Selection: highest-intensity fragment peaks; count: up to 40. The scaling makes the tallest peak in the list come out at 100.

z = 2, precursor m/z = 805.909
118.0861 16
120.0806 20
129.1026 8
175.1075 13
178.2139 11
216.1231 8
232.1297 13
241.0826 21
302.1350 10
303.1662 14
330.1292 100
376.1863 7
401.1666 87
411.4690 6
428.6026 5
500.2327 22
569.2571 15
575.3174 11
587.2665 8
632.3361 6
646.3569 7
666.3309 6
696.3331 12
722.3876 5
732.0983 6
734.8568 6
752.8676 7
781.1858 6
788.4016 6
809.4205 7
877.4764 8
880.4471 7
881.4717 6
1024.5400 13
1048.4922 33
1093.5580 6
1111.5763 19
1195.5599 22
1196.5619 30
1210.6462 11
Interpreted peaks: y1 (118.0861) | y2 (175.1075) | y3 (232.1297) | y4 (303.1662) | y9 (877.4764) | y10 (1024.5400) | y11 (1111.5763) | y12 (1210.6462) | b3 (330.1292) | b4 (401.1666) | b5 (500.2327) | b6 (587.2665) | b10 (1048.4922) | b11 (1195.5599) | y11-H2O (1093.5580) | y13-H2O^2 (632.3361) | b2-H2O (241.0826) | b6-H2O (569.2571) | a3 (302.1350) | internal DFL (376.1863) | imm. F (120.0806) | b11 iso1 (1196.5619)
Candidate peptides:
* (ac)-TDAAVSFAKDFLAGGV (prob. 0.99)
Formula: C73H111N17O24 | Calculated monoisotopic mass: 1609.7988 Da | Intensity explained: 79% | Protein: ADP/ATP translocase 2 (SLC25A5, P05141) | Order not fixed by the main ion series: T1-A3, A8-D10

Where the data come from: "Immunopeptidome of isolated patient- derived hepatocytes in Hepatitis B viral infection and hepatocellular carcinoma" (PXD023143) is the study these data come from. Biological source: Homo sapiens. The sample: extract: HLA-I bound peptides (immunoprecipitation). Sample preparation did not include digestion with a protease. Instrument: Orbitrap Fusion Lumos (fragmentation by HCD).